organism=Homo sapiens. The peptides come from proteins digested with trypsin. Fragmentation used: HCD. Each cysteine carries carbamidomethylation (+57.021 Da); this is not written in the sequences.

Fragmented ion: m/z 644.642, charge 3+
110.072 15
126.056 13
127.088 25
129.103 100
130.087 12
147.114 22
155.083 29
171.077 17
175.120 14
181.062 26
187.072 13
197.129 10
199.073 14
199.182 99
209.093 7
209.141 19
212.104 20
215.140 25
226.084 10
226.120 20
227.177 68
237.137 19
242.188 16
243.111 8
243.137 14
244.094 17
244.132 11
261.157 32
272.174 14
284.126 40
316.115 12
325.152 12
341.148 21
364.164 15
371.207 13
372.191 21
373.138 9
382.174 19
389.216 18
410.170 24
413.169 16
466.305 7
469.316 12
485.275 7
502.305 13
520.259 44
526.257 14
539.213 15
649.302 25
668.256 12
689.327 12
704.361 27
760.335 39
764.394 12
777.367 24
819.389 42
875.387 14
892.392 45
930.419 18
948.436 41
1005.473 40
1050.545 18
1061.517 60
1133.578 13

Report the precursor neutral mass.
1930.904 Da, found by subtracting 1.00728 from the m/z and multiplying the difference by 3.

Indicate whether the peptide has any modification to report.
Yes. Modification list: deamidation on N11.

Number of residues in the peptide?
The peptide has 17 residues.

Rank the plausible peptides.
1) ESGPGEELKIN(+0.98)QEMQNK: high

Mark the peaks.
129.10 -> y1-H2O+; 892.39 -> y7+; 520.26 -> y4+; 284.13 -> int. PGE; 1005.47 -> y8+; 760.34 -> y6-NH3+; 261.16 -> y2+; 649.30 -> y5+; 777.37 -> y6+; 410.17 -> b5-H2O+; 147.11 -> y1+; 372.19 -> y3-NH3+; 341.15 -> int. GPGE; 212.10 -> int. GPG; 389.22 -> y3+; 413.17 -> int. PGEE; 539.21 -> b6-H2O+; 526.26 -> int. PGEEL; 199.07 -> b2-H2O+; 1133.58 -> y9+; 371.21 -> y3-H2O+; 668.26 -> b7-H2O+; 325.15 -> y5++; 316.12 -> int. GEE; 130.09 -> y1-NH3+; 244.13 -> y2-NH3+; 373.14 -> int. N(+0.98)QE; 485.28 -> int. KIN(+0.98)Q

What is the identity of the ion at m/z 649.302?
Assignment for m/z 649.302: y5+, i.e. the last 5 residues (EMQNK), charge 1+.